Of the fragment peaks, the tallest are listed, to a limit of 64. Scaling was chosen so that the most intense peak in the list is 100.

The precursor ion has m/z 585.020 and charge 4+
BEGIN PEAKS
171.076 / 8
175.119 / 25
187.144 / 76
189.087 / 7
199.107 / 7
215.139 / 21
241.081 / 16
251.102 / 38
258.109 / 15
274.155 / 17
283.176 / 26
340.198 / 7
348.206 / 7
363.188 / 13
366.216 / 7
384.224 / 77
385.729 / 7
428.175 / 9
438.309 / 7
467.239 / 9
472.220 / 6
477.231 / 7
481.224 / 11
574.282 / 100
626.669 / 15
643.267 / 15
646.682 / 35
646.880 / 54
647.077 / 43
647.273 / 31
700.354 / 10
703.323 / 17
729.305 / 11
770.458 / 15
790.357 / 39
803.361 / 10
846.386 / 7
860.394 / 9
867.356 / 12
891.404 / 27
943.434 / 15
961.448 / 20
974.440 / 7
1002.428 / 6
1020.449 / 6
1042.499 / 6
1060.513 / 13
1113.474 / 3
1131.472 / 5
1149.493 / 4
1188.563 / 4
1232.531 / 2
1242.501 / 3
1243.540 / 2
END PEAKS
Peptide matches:
- TIEKESGDTVQEETSEPNSEK - secure
Modified residues: none | Formula: C94H153N25O44 | Monoisotopic mass: 2336.0503 Da | Protein: p21-activated protein kinase-interacting protein 1 (Pak1ip1, Q9DCE5) | Organism: Mus musculus
What each peak is: y3+ at 363.19, y4+ at 477.23, y5+ at 574.28, y6+ at 703.32, y7+ at 790.36, y8+ at 891.40, y9+ at 1020.45, y10+ at 1149.49, b2+ at 215.14, b8+ at 860.39, b9+ at 961.45, b9++ at 481.22, b10+ at 1060.51, b11+ at 1188.56, y9-H2O+ at 1002.43, y10-H2O+ at 1131.47, b9-H2O+ at 943.43, b9-H2O++ at 472.22, b10-H2O+ at 1042.50, a2+ at 187.14, internal TS-H2O at 171.08, internal TS at 189.09, internal QE at 258.11, internal SEPN at 428.18

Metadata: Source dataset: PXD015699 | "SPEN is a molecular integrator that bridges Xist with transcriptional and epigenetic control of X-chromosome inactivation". The sample comes from Mus musculus. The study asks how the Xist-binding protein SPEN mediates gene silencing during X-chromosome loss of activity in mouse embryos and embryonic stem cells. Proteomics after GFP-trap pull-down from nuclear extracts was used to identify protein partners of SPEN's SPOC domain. Recorded for this sample: material: nuclear extract; extract: GFP-trap immunoprecipitate. The enzyme used for digestion was trypsin. MS/MS on Q Exactive HF-X, fragmentation by HCD.